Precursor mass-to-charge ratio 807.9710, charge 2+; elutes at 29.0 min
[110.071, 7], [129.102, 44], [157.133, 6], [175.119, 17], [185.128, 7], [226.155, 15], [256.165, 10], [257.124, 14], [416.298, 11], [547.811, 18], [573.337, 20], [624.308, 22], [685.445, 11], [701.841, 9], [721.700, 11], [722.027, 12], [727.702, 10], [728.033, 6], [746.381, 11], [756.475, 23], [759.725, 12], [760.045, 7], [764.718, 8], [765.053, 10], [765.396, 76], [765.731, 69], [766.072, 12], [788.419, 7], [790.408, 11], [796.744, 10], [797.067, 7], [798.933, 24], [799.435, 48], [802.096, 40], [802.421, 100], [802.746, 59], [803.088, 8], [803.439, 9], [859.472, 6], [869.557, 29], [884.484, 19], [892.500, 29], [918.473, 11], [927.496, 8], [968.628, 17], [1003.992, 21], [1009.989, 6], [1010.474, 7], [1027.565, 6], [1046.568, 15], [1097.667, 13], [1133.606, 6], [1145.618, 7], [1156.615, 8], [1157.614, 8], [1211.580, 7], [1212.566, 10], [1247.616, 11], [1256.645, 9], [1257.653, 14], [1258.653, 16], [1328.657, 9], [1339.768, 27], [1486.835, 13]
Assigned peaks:
y1+ 175.119
y6+ 685.445
b7+ 746.381
y7+ 756.475
b8+ 859.472
y8+ 869.557
y9+ 968.628
y10+ 1097.667
y13+ 1339.768
y14+ 1486.835
Suggested sequence: KFGGQEVIAGNIIIR
Confidence: probable
PTMs: none | Monoisotopic mass: 1613.9253 Da | Intensity explained: 15% | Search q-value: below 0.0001 | Source protein: Large ribosomal subunit protein bL27 (rpmA, B2UNV3) | Species: Akkermansia muciniphila | Residues whose order the peaks leave open: G3-Q5, G10-I14

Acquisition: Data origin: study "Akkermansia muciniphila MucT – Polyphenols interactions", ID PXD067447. The sample is from Akkermansia muciniphila ATCC BAA-835. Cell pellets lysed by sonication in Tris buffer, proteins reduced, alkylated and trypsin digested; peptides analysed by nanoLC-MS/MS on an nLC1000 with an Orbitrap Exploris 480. The proteins were cleaved with trypsin. Tandem mass spectra were obtained on Orbitrap Exploris 480 by means of HCD fragmentation.